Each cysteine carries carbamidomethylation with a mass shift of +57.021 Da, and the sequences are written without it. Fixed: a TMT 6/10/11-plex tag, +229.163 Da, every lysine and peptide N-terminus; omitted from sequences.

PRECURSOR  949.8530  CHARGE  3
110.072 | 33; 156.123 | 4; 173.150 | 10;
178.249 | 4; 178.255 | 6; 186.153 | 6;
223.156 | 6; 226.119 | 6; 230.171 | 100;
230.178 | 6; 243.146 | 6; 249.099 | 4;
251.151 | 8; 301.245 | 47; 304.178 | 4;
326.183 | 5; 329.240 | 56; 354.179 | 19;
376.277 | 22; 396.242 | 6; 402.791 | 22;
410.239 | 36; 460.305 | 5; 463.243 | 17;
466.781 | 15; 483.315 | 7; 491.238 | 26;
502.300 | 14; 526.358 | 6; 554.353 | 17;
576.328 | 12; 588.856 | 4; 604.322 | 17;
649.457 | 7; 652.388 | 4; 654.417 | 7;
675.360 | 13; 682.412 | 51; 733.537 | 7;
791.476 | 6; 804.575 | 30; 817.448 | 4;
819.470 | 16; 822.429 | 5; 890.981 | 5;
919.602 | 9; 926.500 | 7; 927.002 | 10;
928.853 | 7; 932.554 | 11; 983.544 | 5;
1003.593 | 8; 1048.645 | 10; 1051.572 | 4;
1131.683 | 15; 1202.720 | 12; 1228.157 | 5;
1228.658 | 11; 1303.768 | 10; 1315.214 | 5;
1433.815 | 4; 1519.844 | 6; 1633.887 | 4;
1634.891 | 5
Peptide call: VPGAQHLAFNSETAM(+15.99)EDAKK
Reliability: high, 99%
Monoisotopic mass: 2846.5205 Da
Error: +5.8 ppm
Source protein: Carbon monoxide dehydrogenase (Dhaf_2798, B8FXA3)
Location: 379-398
Precursor neutral mass: 2846.537 Da
Peak identities:
376.277: y1
733.537: y2
804.575: y3
402.791: y3++
919.602: y4
460.305: y4++
1048.645: y5
329.240: b1
483.315: b3
554.353: b4
682.412: b5
819.470: b6
410.239: b6++
932.554: b7
466.781: b7++
1003.593: b8
502.300: b8++
1131.683: y6-CH4SO
1202.720: y7-CH4SO
1303.768: y8-CH4SO
1519.844: y10-CH4SO
1633.887: y11-CH4SO
301.245: a1
526.358: a4
654.417: a5
791.476: a6
223.156: internal HL-CO
226.119: internal PGA
251.151: internal HL
354.179: internal PGAQ
491.238: internal PGAQH
604.322: internal PGAQHL
110.072: immonium H
230.171: tag ion
1634.891: y11-CH4SO 13C

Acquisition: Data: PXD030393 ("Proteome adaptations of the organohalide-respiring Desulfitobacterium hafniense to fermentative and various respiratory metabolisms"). The biological source of the sample is Desulfitobacterium hafniense DCB-2. Experimental condition: strain: DCB-2; material: cells; extract: OFF-Gel peptide fraction; fraction: 05. The protease used was trypsin. Instrument used: Orbitrap Fusion Lumos. Fragmentation used: HCD.